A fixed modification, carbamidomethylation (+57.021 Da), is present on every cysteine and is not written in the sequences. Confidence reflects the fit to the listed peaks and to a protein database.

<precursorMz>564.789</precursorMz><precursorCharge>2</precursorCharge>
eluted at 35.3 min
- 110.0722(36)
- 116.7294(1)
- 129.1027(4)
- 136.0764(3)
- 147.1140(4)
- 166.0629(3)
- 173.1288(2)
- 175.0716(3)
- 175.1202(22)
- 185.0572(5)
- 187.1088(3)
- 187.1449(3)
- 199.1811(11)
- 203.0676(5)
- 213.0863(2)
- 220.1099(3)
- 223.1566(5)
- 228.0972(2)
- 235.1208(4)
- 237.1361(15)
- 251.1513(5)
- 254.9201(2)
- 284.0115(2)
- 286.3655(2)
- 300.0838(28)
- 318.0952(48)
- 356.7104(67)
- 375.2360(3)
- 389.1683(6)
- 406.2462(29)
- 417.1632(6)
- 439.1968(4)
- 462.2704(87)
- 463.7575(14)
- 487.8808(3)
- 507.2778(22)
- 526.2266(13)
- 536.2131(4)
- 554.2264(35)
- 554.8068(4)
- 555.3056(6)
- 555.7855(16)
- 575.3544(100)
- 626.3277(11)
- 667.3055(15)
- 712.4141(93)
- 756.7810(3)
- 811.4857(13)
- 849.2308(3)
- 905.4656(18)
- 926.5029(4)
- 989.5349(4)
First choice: DSDVHISSLR
How sure: 0.99
Mods: none | Theoretical neutral mass: 1127.5571 Da | Bond coverage: 8 of 9 | Source protein: WD repeat and SOCS box-containing protein 2 (WSB2, Q9NYS7) | Protein's organism: Homo sapiens | Observed mass: 1127.563 Da | Order taken from the database: S8-L9
Ion assignments: 575.3544 y(5) | 712.4141 y(6) | 462.2704 y(4) | 356.7104 y(6)++ | 318.0952 b(3) | 110.0722 imm H | 554.2264 b(5) | 406.2462 y(7)++ | 300.0838 b(3)-H2O | 175.1202 y(1) | 507.2778 y(9)++ | 555.7855 precursor-H2O++ | 237.1361 internal VH | 667.3055 b(6) | 463.7575 y(8)++ | 526.2266 a(5) | 811.4857 y(7) | 389.1683 a(4) | 417.1632 b(4) | 223.1566 internal HI-CO | 251.1513 internal HI | 203.0676 b(2) | 185.0572 b(2)-H2O | 439.1968 internal SDVH | 926.5029 y(8) | 536.2131 b(5)-H2O | 375.2360 y(3) | 175.0716 a(2)

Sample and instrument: The sample derives from Homo sapiens. Frag. method: HCD.